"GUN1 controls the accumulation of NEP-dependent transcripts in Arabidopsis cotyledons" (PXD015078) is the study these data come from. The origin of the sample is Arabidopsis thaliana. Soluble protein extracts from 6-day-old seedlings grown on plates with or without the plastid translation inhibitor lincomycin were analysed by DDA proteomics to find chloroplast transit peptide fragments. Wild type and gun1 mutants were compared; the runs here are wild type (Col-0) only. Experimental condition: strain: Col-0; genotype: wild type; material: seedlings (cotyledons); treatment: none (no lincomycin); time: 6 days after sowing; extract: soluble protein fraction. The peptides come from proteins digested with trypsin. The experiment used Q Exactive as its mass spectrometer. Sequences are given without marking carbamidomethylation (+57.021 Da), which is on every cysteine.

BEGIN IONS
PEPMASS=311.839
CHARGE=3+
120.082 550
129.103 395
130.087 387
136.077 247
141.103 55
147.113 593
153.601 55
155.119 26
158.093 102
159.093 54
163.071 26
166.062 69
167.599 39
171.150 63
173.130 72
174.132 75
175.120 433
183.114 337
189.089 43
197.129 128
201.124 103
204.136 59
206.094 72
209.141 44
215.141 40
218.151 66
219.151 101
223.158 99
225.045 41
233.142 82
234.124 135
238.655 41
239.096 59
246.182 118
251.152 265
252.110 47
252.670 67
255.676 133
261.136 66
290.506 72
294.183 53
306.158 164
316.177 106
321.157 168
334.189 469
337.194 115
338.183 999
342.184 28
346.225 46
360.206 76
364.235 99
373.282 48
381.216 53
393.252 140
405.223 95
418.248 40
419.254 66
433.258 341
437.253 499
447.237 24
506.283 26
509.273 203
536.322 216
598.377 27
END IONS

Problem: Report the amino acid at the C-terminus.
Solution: R (arginine).

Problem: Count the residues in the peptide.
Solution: Its length is 7 residues.

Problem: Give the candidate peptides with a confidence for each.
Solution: M[Oxidation]LHVVYR (confidence 0.99)

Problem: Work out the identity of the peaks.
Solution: 136.077 Y immonium, 158.093 y1-NH3, 175.120 y1, 197.129 b2-CH4SO, 290.506 p-CH4SO 3+, 321.157 y2-NH3, 334.189 b3-CH4SO, 337.194 y5 2+, 338.183 y2, 433.258 b4-CH4SO, 437.253 y3, 536.322 y4

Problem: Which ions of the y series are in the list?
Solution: y1, y2, y3, y4 and y5.

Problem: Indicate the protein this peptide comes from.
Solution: Probable lactoylglutathione lyase, chloroplastic (At1g67280, Q8W593), residues 89 to 95 (not unique: other genes encoding it, 2).

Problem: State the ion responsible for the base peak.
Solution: The signal at m/z 338.183 is annotated y2: the last 2 residues (YR), charge 1+.